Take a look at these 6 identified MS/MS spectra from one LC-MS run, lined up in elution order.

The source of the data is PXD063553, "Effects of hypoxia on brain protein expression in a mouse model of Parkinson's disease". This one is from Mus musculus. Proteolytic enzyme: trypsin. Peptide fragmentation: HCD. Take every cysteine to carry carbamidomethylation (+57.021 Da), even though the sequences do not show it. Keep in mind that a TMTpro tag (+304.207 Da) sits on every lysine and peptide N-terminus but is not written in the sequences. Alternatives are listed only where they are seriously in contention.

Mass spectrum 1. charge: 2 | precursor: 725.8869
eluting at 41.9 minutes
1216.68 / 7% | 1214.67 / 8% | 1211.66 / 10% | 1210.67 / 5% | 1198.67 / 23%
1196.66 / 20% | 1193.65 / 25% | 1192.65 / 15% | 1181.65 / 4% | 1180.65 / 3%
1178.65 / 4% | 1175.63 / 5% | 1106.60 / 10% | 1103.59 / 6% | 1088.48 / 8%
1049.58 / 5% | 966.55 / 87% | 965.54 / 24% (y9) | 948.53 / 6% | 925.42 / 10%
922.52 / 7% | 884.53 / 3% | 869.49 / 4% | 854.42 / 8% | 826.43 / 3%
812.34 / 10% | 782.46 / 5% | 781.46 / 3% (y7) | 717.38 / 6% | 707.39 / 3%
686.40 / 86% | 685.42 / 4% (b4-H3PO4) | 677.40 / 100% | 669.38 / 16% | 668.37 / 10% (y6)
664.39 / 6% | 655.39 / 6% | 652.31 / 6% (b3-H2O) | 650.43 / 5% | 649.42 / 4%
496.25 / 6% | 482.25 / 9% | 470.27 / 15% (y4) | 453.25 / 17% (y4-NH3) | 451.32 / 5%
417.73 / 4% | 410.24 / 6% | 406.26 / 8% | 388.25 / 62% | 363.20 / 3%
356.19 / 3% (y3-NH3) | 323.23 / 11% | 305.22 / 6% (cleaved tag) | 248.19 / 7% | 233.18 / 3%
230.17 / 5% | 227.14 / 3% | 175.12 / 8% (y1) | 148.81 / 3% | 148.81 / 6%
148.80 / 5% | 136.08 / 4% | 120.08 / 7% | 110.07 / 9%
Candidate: T[+79.9663]PSLPTPPTR
Confidence: strong, 90%
Alternatives: none close
Error: +2.7 ppm
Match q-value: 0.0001
Protein match: Microtubule-associated protein tau (Mapt, P10637)
Observed mass: 1449.759 Da
Order not fixed by the main ion series: P2-S3, P5-T6, P7-T9

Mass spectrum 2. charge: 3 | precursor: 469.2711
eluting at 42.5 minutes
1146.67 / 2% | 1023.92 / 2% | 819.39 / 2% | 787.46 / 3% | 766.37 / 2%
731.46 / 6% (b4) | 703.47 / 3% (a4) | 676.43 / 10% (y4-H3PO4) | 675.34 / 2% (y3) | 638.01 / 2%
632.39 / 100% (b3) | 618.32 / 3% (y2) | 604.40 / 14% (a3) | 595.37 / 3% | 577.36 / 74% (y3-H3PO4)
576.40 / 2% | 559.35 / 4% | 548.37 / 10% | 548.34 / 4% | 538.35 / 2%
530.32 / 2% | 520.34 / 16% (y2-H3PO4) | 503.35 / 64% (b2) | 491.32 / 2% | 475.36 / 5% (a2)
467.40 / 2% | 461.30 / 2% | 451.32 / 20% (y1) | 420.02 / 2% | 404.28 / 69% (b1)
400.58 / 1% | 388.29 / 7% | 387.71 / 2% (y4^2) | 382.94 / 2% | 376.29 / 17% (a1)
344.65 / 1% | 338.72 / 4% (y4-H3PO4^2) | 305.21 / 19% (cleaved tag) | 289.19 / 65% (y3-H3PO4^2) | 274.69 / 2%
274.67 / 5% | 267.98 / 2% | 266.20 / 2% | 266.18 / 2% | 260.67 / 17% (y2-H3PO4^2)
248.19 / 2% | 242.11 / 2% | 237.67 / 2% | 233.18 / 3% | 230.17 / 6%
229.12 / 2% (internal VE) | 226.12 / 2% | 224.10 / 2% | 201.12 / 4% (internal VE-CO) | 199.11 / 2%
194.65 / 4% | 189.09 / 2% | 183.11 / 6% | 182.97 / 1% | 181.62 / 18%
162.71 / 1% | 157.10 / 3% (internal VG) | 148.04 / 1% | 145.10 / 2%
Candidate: VVEVGS[+79.9663]K
Confidence: very strong, 99%
Alternatives: none close
Error: +2.8 ppm
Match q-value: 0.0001
Protein match: Pyruvate kinase PKM (Pkm, P52480)
Observed mass: 1404.791 Da
Order not fixed by the main ion series: none

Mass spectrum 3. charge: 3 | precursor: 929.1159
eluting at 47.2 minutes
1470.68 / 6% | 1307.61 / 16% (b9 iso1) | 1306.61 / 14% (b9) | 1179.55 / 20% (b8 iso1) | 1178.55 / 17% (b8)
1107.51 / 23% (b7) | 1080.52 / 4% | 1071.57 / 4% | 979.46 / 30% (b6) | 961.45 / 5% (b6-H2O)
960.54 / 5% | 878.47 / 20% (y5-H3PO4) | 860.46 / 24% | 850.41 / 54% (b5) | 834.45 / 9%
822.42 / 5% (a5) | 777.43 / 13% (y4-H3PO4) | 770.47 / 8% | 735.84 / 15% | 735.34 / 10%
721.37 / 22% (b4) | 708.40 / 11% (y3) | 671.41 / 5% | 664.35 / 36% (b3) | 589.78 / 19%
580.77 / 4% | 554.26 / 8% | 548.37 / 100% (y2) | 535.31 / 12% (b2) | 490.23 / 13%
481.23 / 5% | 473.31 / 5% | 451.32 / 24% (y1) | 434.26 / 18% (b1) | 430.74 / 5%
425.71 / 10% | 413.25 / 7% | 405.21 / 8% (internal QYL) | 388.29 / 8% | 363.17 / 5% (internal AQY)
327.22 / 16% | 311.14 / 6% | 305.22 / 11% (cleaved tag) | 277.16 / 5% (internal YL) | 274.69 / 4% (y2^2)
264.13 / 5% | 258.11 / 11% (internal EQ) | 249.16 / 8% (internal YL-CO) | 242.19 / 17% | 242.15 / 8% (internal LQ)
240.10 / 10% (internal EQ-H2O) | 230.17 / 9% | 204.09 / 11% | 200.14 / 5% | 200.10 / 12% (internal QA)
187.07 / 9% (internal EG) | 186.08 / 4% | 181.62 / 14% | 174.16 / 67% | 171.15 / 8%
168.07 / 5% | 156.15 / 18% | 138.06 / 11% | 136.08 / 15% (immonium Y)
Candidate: ETEGEEQAQYLQVTS[+79.9663]CPK
Confidence: strong, 95%
Alternatives: none close
Error: +3.0 ppm
Protein match: Potassium voltage-gated channel subfamily A member 2 (Kcna2, P63141)
Observed mass: 2784.326 Da
Order not fixed by the main ion series: Y10-S15

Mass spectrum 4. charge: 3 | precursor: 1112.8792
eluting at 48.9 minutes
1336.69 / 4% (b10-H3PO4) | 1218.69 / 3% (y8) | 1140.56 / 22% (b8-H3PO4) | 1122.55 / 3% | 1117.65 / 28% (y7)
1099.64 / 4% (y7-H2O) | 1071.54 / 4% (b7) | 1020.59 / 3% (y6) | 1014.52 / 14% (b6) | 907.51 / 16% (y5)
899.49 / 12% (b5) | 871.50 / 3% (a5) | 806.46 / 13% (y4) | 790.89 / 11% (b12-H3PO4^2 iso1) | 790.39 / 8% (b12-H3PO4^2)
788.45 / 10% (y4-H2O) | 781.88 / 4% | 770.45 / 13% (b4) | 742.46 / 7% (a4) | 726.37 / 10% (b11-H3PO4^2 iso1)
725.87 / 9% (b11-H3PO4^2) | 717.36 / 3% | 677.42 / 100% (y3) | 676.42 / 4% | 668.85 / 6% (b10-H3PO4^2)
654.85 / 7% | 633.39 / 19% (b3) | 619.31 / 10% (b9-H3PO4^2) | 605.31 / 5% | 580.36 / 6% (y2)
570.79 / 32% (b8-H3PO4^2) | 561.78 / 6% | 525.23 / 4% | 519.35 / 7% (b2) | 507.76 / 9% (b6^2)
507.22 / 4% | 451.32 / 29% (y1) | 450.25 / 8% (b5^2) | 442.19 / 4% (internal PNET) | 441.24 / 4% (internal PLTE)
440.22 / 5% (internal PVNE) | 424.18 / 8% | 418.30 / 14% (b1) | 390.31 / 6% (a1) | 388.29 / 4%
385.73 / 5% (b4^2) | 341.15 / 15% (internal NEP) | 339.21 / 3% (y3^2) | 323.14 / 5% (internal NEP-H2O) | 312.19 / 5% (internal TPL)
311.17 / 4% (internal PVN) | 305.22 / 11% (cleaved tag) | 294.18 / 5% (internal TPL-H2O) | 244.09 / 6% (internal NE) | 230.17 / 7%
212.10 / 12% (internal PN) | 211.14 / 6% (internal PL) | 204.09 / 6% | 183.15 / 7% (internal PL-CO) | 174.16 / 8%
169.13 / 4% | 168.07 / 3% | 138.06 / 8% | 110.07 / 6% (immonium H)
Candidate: ITNHEDGS[+79.9663]PVNEPNETTPLTEPEK
Confidence: very strong, 99%
Alternatives: none close
Error: +3.1 ppm
Protein match: Neural cell adhesion molecule 2 (Ncam2, O35136)
Observed mass: 3335.616 Da
Order not fixed by the main ion series: S8-T16

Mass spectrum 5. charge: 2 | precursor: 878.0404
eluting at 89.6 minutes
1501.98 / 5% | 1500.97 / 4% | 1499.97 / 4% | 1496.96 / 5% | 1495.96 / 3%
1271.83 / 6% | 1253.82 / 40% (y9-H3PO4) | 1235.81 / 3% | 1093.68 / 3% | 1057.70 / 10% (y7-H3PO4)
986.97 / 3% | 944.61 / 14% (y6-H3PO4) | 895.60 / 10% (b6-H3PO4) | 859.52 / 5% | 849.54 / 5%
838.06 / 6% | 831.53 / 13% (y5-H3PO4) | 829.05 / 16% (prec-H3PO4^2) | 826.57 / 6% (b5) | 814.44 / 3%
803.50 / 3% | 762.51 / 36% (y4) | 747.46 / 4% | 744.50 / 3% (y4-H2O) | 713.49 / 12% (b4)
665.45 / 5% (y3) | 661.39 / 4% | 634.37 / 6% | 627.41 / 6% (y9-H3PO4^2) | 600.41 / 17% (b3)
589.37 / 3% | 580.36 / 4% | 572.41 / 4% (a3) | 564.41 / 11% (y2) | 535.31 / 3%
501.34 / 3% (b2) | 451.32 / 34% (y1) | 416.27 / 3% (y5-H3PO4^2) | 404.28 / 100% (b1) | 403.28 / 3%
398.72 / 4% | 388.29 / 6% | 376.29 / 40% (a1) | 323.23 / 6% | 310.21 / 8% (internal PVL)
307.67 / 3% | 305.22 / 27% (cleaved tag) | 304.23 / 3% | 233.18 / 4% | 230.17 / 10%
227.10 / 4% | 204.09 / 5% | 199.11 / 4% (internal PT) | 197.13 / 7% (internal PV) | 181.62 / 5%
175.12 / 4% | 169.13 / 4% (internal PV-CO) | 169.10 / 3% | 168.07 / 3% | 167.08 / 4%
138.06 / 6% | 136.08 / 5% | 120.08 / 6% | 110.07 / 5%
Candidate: VPVLIS[+79.9663]PTLK
Confidence: very strong, 99%
Alternatives: none close
Error: +3.3 ppm
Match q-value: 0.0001
Protein match: Tyrosine-protein kinase ABL2 (Abl2, Q4JIM5)
Observed mass: 1754.066 Da
Order not fixed by the main ion series: none

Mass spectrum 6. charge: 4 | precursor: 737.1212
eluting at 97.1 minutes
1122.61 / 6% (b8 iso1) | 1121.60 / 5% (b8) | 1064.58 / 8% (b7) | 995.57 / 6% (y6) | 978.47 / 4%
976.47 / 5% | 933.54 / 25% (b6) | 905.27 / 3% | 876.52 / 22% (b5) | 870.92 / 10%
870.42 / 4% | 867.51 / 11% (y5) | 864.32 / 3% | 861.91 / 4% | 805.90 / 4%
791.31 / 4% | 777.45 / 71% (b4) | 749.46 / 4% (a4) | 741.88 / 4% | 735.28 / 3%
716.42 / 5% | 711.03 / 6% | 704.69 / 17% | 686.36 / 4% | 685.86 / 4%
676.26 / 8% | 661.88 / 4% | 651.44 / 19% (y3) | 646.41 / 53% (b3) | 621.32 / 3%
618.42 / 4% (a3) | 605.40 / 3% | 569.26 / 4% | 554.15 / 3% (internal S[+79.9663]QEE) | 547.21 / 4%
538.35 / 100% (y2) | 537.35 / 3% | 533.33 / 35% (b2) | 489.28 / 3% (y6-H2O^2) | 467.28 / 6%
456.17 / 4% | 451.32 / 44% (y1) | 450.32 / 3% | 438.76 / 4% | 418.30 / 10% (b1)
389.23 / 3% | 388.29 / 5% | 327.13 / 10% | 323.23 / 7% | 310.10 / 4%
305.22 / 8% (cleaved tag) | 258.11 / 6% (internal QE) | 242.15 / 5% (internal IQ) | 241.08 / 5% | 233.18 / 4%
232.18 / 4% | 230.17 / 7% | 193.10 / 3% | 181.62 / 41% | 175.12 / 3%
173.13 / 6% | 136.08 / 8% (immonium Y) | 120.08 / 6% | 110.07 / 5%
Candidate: IDIMVGMGYS[+79.9663]QEEIQESLSK
Confidence: strong, 95%
Alternatives: none close
Error: +3.3 ppm
Protein match: MAP/microtubule affinity-regulating kinase 3 (Mark3, Q03141)
Observed mass: 2944.456 Da
Order not fixed by the main ion series: Y9-I14, E16-S17